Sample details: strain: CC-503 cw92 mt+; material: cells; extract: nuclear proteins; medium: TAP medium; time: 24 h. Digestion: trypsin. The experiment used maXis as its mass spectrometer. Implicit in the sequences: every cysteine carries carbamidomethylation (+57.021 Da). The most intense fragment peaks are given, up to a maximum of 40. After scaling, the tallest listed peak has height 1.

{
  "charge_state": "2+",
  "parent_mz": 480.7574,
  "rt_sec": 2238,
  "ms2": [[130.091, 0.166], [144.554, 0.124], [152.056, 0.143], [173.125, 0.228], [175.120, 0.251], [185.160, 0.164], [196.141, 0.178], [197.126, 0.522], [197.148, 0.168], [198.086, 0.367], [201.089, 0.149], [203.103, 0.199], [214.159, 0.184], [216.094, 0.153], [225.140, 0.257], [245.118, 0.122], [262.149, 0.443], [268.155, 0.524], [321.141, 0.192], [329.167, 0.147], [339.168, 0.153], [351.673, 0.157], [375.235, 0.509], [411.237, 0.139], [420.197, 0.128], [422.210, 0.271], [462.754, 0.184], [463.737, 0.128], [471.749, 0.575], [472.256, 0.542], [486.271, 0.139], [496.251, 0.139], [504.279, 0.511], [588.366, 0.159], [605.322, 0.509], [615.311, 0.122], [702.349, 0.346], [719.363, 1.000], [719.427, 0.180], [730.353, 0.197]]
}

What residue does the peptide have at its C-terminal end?
Arginine (R).

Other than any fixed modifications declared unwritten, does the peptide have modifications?
No, there is none to report.

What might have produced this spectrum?
QLNTELSR [0.99]

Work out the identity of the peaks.
ion	m/z
y1 +R	175.120
y2 +S	262.149
y3 +L	375.235
y4 +E	504.279
y5 +T	605.322
y6 +N	719.363
y4-H2O	486.271
y6-NH3	702.349
y6-NH3++	351.673
b3-NH3	339.168
a2	214.159
prec-H2O++	471.749

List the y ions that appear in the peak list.
y1, y2, y3, y4, y5 and y6.